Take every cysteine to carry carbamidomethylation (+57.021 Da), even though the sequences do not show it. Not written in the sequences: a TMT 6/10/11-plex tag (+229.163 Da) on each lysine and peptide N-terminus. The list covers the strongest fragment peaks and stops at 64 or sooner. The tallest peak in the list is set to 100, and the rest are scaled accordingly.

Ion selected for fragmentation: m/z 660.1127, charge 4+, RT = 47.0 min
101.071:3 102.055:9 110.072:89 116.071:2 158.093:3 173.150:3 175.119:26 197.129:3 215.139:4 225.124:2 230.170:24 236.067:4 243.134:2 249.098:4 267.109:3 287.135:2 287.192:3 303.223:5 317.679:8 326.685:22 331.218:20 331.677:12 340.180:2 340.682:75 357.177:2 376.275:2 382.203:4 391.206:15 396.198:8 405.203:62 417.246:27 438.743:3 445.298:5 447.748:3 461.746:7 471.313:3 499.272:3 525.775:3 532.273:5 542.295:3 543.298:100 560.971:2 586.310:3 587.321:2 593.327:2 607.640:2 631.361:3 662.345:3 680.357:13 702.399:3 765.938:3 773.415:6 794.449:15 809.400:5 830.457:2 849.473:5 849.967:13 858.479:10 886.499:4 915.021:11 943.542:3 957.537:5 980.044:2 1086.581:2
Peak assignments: {"Imm-Q": 101.071, "Imm-E": 102.055, "Imm-H": 110.072, "y1-NH3": 158.093, "y1": 175.119, "int(EI-CO)": 215.139, "int(EI-H2O)": 225.124, "cleaved tag": 230.170, "int(EI)": 243.134, "int(HE-H2O)": 249.098, "int(HE)": 267.109, "y2-NH3": 287.135, "a1": 303.223, "b1": 331.218, "b4-H2O²⁺": 331.677, "b4²⁺": 340.682, "int(IQD)": 357.177, "b5-H2O²⁺": 396.198, "b5²⁺": 405.203, "y3": 417.246, "int(SK)": 445.298, "b6²⁺": 461.746, "b7²⁺": 525.775, "y4": 532.273, "b3": 543.298, "b11³⁺": 560.971, "int(GSKE)": 631.361, "b4-H2O": 662.345, "b4": 680.357, "y11²⁺": 765.938, "y6": 773.415, "y12²⁺": 794.449, "b5": 809.400, "y13-H2O²⁺": 849.473, "y13-NH3²⁺": 849.967, "y13²⁺": 858.479, "y7": 886.499, "y14²⁺": 915.021, "y8": 957.537, "y9": 1086.581}
Leading candidate: TPDHEIQGSKEALIQDLER
Posterior probability: 99%
PTMs: only the fixed ones | Formula: C108[13C]8H191N29[15N]2O38 | Calculated monoisotopic mass: 2636.4175 Da | Precursor mass error: +1.6 ppm | Bond coverage: 14 of 18 | Protein match: Myotilin (Myot, Q9JIF9) | Position in protein: 144-162 | Organism: Mus musculus | Precursor neutral mass: 2636.422 Da | Order taken from the database: P2-D3, S9-K10, I14-Q15, L17-E18

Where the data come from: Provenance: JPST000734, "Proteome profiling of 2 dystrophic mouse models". Taxon: Mus musculus. Conditions of this sample: strain: C57BL/6 background; material: tibialis anterior muscle; health: mixed: healthy and Duchenne muscular dystrophy models; time: 16 weeks of age; multiplexed genotypes: wild type, mdx, mdx52 (3 mice each); fraction: IEF fraction 49. The proteins had been digested by trypsin. These are HCD spectra acquired on Q Exactive.